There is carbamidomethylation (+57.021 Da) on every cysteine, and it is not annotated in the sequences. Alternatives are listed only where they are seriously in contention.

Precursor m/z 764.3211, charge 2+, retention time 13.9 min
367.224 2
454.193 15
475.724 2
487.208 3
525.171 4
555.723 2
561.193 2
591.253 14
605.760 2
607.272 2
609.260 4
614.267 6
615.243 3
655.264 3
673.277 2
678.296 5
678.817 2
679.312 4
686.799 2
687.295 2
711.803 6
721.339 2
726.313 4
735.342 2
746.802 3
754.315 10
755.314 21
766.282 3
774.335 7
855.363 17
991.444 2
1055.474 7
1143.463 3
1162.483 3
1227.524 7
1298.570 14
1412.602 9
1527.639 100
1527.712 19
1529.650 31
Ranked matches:
1. DGGAGDSM(ox)THHNGQK 90%
Formula: C58H90N22O25S
Calculated mass: 1526.6168 Da
Precursor mass error: +7.1 ppm
Explained intensity: 49%
Cleavages seen: 5 of 14
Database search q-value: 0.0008
Precursor neutral mass: 1526.628 Da
Residues whose order the peaks leave open: G5-D6, S7-K15
Peak labels:
1055.47 → y9
1227.52 → y11
614.27 → y11++
1298.57 → y12
678.30 → y13++
1412.60 → y14
475.72 → y8-H2O++
755.31 → precursor-H2O++
1527.64 → precursor

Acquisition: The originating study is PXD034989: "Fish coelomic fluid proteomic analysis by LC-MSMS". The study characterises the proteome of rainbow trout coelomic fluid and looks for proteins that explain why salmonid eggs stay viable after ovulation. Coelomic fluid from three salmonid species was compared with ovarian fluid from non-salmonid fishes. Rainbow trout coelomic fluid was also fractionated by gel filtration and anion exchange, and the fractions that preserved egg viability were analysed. The proteins had been digested by trypsin. The peptides were measured on timsTOF Pro.